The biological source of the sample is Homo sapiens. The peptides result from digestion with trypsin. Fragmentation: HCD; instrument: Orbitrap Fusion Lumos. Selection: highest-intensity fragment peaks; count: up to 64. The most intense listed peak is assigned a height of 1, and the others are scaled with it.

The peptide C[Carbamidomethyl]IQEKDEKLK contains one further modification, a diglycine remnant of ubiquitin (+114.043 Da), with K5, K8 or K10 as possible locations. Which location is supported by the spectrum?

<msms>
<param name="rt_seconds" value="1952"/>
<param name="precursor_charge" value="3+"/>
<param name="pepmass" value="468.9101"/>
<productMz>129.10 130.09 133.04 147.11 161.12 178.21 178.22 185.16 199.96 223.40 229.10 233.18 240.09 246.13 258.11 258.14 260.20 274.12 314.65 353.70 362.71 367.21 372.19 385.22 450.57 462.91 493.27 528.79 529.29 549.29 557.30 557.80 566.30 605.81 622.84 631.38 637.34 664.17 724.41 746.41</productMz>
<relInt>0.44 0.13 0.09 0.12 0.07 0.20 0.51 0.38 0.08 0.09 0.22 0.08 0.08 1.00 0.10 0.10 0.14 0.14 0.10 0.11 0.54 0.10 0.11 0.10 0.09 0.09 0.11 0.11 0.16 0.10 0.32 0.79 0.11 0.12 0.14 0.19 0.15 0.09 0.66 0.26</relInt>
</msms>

K8 is the site: C[Carbamidomethyl]IQEKDEK[GG]LK. The ion evidence from y1 at 147.11 and y2 at 260.20 matches a modified K8 and not a modification on K10. The ions y4 at 631.38 and y5 at 746.41 fit K8 and not K5.

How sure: high, 99%
Fragment ions:
m/z 129.10: y1-H2O
m/z 130.09: y1-NH3
m/z 133.04: a1
m/z 147.11: y1
m/z 246.13: a2
m/z 260.20: y2
m/z 274.12: b2
m/z 372.19: EK[GG] internal
m/z 462.91: parent-H2O^3
m/z 493.27: y7-H2O^2
m/z 557.30: y8-H2O^2
m/z 557.80: y8-NH3^2
m/z 566.30: y8^2
m/z 631.38: y4
m/z 746.41: y5